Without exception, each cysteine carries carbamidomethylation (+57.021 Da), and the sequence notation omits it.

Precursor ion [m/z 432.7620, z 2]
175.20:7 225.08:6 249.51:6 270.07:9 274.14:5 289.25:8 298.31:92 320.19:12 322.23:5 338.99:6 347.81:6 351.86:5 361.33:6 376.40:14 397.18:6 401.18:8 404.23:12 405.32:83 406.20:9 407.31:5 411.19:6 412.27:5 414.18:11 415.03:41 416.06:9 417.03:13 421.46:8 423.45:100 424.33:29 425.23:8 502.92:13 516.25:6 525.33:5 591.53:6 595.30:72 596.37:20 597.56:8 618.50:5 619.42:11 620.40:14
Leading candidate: LGVPHSVR
Match confidence: 99%
PTMs: none
Mass error: +13.5 ppm
Matched intensity: 48%
Bonds covered: 6 of 7
Measured neutral mass: 863.509 Da
Peaks accounted for: y1 175.20, y2 274.14, y3 361.33, y5 595.30, y5++ 298.31, y6++ 347.81, y7++ 376.40, b3 270.07, b6 591.53, precursor-H2O++ 423.45, y5 iso1 596.37

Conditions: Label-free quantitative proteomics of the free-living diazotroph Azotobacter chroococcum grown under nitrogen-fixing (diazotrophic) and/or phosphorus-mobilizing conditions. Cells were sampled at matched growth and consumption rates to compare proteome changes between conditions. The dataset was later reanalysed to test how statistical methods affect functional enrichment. Enzyme: trypsin. Note that the data were acquired on Orbitrap Fusion with CID fragmentation. Fragment masses are of low resolution, good to about 0.5 m/z.